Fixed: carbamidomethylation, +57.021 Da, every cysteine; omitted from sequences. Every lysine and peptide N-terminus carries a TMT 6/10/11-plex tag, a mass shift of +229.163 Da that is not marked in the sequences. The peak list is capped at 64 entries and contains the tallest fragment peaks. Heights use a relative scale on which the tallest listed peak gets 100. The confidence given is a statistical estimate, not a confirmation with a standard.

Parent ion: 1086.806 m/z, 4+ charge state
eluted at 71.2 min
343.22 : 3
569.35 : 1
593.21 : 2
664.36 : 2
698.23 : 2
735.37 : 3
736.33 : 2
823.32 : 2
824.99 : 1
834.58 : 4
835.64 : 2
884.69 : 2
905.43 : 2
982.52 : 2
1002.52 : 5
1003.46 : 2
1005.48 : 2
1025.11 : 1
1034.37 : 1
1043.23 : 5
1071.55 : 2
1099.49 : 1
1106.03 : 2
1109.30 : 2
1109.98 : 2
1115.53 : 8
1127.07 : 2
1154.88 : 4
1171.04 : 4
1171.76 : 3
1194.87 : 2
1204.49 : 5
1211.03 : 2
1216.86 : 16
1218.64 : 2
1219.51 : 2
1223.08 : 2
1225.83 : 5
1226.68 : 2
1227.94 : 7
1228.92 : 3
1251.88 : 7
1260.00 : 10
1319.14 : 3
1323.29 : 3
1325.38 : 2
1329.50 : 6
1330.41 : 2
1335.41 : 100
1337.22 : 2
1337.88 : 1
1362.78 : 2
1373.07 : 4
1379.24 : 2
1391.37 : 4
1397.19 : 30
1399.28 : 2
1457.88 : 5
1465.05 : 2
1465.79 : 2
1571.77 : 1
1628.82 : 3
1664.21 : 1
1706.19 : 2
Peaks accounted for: -
Top candidate: none found

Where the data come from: Sample organism: Homo sapiens. Conditions of this sample: material: cell line lysate. For digestion, trypsin was used. The peptide ions were fragmented by CID; the mass spectrometer was Orbitrap Fusion. MS2 resolution: low (0.5 m/z tolerance).